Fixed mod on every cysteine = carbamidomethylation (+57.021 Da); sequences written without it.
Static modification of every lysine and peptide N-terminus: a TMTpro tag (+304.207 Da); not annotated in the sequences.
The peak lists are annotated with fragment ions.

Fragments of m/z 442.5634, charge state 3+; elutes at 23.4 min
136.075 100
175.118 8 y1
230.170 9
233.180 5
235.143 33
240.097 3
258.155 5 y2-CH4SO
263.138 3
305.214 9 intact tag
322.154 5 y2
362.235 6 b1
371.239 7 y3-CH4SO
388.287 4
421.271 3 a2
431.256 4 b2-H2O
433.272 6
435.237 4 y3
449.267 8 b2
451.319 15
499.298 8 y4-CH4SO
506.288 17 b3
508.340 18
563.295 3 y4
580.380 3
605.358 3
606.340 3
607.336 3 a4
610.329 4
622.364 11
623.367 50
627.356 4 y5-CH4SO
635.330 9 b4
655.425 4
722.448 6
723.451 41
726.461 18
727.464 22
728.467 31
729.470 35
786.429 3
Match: GSGEQQIM[Oxidation]R
Estimated confidence: good
Next best: none close
Elemental formula: C47[13C]7H93N15[15N]2O19S
Mass error: -3.5 ppm
Explained intensity: 19%
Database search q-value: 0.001
Protein match: Sushi domain-containing protein 5 (SUSD5, O60279)
Protein positions: 104-112
Organism: Homo sapiens
Observed mass: 1324.668 Da

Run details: The sample was taken from Homo sapiens. The digestion used trypsin. Spectra from Orbitrap Exploris 480, fragmentation method HCD.